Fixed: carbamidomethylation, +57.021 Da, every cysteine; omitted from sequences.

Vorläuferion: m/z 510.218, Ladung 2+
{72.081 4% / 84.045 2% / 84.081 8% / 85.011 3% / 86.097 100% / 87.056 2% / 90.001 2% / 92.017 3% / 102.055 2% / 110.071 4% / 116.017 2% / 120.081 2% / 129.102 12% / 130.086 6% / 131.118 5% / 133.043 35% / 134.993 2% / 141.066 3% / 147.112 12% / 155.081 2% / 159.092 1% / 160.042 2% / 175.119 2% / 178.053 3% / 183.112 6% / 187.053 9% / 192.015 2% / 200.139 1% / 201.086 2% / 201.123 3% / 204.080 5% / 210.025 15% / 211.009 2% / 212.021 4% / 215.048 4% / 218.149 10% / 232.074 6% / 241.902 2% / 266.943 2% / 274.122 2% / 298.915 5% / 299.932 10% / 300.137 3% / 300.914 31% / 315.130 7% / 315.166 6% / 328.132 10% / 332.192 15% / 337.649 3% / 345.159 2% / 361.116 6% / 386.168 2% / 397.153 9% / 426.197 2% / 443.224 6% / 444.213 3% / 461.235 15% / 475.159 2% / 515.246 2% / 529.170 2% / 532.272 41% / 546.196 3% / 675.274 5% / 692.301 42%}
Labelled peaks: no ion series assigned
Top candidate: no reliable match
Precursor neutral mass: 1018.421 Da

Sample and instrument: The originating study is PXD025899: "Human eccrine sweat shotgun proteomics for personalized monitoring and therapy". Origin (species): Homo sapiens. Sample details: material: eccrine sweat; clinical group: healthy. Proteins were subjected to digestion with trypsin. The mass spectrometer used for acquisition was Q Exactive Plus. The peak lists were processed by MaxQuant, which moves fragments of known charge to their 1+ m/z.